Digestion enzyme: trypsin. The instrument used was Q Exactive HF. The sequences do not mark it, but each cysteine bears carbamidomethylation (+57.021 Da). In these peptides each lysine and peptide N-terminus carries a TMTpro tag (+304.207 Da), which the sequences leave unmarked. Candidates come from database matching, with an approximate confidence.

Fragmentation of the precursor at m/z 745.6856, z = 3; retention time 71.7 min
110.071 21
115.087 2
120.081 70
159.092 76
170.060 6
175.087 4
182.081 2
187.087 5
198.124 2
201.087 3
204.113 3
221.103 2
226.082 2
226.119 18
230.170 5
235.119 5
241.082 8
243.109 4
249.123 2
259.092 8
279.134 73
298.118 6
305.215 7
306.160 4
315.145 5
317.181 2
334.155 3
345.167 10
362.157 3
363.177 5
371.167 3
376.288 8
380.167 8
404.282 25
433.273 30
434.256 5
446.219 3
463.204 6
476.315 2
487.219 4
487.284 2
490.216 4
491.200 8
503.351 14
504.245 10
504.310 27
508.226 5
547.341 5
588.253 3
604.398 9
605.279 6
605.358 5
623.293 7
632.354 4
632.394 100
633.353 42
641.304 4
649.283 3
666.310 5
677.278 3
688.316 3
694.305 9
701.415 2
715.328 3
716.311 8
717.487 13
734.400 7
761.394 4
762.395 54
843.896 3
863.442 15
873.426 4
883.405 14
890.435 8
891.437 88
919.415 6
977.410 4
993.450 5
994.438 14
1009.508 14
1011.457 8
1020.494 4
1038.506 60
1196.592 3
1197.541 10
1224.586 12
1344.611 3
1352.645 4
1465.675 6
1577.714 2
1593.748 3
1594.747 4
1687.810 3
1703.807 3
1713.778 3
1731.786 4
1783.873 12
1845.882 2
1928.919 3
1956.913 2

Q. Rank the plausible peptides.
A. QAEEEFWQNQHPQPY
ID confidence: near certain
Other possibilities: -

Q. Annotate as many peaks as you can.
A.
* 110.07 = imm(H)
* 120.08 = imm(F)
* 159.09 = imm(W)
* 182.08 = y1
* 198.12 = int. PQ-CO
* 201.09 = int. AE
* 226.12 = int. PQ
* 235.12 = int. HP
* 241.08 = int. EE-H2O
* 243.11 = int. QN
* 259.09 = int. EE
* 279.13 = y2
* 305.22 = whole tag
* 306.16 = int. FW-CO
* 315.15 = int. WQ
* 334.16 = int. FW
* 363.18 = int. QHP
* 371.17 = int. QNQ
* 380.17 = int. NQH
* 433.27 = b1
* 476.32 = a2
* 487.22 = y4-NH3
* 487.28 = b2-NH3
* 504.25 = y4
* 504.31 = b2
* 508.23 = int. QNQH
* 605.36 = a3
* 633.35 = b3
* 641.30 = y5
* 734.40 = a4
* 762.40 = b4
* 863.44 = a5
* 873.43 = b5-H2O
* 883.41 = y7
* 891.44 = b5
* 994.44 = y8-NH3
* 1011.46 = y8
* 1020.49 = b6-H2O
* 1038.51 = b6
* 1196.59 = a7
* 1197.54 = y9
* 1224.59 = b7
* 1344.61 = y10
* 1352.65 = b8
* 1577.71 = b10-NH3
* 1594.75 = b10
* 1928.92 = a13
* 1956.91 = b13

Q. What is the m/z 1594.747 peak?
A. You are looking at b10 at m/z 1594.747, which corresponds to the first 10 residues (QAEEEFWQNQ), charge 1+.

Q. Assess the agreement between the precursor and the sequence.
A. Computed m/z 745.6857, giving -0.2 ppm error.

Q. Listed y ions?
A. y1, y2, y4, y5, y7, y8, y9 and y10.